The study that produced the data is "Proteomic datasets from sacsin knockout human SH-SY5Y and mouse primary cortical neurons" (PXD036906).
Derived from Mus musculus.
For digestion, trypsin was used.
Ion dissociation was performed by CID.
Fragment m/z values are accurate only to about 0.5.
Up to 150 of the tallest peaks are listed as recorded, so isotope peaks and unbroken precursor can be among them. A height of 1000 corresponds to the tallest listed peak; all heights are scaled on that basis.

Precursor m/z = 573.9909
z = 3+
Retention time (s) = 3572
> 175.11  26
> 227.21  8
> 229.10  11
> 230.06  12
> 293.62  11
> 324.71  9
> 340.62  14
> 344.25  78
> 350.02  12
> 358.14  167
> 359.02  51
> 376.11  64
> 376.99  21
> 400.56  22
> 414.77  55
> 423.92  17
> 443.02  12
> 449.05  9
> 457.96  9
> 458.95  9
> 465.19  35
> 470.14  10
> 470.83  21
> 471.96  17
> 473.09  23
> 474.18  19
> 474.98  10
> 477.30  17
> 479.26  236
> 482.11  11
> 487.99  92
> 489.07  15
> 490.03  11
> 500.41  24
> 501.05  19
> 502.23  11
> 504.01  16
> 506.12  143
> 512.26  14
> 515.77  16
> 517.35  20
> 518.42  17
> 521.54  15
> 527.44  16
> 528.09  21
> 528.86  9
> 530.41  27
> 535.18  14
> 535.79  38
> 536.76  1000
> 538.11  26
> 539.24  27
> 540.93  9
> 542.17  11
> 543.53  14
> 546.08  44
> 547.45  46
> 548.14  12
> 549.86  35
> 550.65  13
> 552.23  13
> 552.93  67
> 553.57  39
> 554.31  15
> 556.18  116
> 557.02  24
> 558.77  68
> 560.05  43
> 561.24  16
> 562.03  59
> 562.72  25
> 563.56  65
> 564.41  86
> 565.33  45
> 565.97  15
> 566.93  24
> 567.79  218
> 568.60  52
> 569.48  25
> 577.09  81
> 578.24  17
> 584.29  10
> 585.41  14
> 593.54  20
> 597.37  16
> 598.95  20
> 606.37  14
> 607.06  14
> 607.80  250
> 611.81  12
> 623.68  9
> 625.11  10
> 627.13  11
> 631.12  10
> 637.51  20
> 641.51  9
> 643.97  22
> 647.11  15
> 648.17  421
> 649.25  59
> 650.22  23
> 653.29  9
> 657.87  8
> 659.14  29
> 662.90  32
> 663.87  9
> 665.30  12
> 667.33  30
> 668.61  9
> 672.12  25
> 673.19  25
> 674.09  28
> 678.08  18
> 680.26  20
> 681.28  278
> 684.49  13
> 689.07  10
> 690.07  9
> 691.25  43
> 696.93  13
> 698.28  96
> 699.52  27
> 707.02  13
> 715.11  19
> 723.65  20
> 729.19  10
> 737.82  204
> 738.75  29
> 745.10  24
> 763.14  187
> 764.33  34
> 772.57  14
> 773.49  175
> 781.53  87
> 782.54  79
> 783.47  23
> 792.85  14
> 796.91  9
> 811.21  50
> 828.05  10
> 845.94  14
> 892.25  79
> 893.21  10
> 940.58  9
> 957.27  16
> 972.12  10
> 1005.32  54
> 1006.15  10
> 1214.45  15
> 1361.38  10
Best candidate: [TMT6plex]-RISEIEDAAFLAR
Conf.: 99%
Other candidates: nothing close
PTMs: a TMT 6/10/11-plex tag on the N-terminus
Elemental formula: C73[13C]4H127N20[15N]O23
Theoretical neutral mass: 1718.9518 Da
Precursor error: -0.6 ppm
Backbone bonds with an ion: 9 of 12
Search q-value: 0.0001
Protein: Erlin-1 (Erlin1, Q91X78)
Organism: Mus musculus
Precursor neutral mass: 1718.951 Da
Order taken from the database: R1-E4
Fragment assignments: 506.12 (y4) | 577.09 (y5) | 648.17 (y6) | 763.14 (y7) | 892.25 (y8) | 1005.32 (y9) | 479.26 (b6++) | 536.76 (b7++) | 607.80 (b9++) | 681.28 (b10++) | 737.82 (b11++) | 773.49 (b12++) | 698.28 (b4-NH3) | 358.14 (a1 or b4++) | 578.24 (y5 13C) | 649.25 (y6 13C) | 893.21 (y8 13C) | 1006.15 (y9 13C)